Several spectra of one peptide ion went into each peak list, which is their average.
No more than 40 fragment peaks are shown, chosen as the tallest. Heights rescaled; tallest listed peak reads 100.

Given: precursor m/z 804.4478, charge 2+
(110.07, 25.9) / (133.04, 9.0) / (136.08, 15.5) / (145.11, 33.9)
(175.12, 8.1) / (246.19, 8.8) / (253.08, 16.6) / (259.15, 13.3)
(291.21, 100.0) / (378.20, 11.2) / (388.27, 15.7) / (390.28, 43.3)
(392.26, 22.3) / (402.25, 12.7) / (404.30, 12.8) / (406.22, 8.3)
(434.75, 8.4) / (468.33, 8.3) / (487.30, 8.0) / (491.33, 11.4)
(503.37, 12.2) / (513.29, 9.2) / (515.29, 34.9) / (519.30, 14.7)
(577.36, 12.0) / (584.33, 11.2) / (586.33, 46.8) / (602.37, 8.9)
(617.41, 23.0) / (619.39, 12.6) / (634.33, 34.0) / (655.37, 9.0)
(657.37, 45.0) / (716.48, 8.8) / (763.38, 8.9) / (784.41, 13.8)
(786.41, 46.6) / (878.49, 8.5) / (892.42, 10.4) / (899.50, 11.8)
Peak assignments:
m/z 291.21: y1+ +K[iTRAQ4plex]
m/z 390.28: y2+ +V
m/z 503.37: y3+ +I
m/z 617.41: y4+ +N
m/z 716.48: y5+ +V
m/z 259.15: b1+ +[iTRAQ4plex]-N
m/z 406.22: b2+ +F
m/z 519.30: b3+ +I
m/z 634.33: b4+ +D
m/z 763.38: b5+ +E
m/z 892.42: b6+ +E
m/z 145.11: intact tag
Best match: [iTRAQ4plex]-NFIDEEVNIVK[iTRAQ4plex], 0.99
Monoisotopic mass: 1606.8810 Da

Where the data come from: Taxon: Plasmodium falciparum. MS2 fragmentation method: HCD.